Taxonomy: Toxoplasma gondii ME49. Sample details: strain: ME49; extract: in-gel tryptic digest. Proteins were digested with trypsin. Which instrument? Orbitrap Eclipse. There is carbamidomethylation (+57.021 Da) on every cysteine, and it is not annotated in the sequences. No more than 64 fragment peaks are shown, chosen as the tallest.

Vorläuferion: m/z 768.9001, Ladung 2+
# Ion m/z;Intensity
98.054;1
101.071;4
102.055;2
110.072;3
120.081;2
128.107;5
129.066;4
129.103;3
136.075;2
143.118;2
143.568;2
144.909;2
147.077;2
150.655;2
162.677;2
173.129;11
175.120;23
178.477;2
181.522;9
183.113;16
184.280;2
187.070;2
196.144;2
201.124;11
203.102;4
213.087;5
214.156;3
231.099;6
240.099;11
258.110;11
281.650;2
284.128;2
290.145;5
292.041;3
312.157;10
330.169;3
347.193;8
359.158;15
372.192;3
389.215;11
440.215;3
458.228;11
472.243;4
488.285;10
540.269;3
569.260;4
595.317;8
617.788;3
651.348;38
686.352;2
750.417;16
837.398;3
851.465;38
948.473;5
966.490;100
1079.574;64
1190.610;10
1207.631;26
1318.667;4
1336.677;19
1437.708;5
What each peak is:
175.12 y1
290.15 y2
389.22 y3
488.29 y4
651.35 y5
750.42 y6
851.47 y7
966.49 y8
1079.57 y9
1207.63 y10
1336.68 y11
201.12 b2
330.17 b3
458.23 b4
372.19 y3-17
948.47 y8-18
1190.61 y10-17
595.32 y10-18(2+)
1318.67 y11-18
183.11 b2-18
312.16 b3-18
440.22 b4-18
173.13 a2
203.10 int(TE-28)
213.09 int(TE-18)
231.10 int(TE)
240.10 int(EQ-18)
258.11 int(EQ)
359.16 int(TEQ)
472.24 int(TEQI)
101.07 Q immonium
102.06 E immonium
136.08 Y immonium
Shortlist:
- VTEQIDTVYVVDR: almost certain
Precursor error: +1.6 ppm
Bond coverage: 11 of 12
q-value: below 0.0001
Neutral mass: 1535.786 Da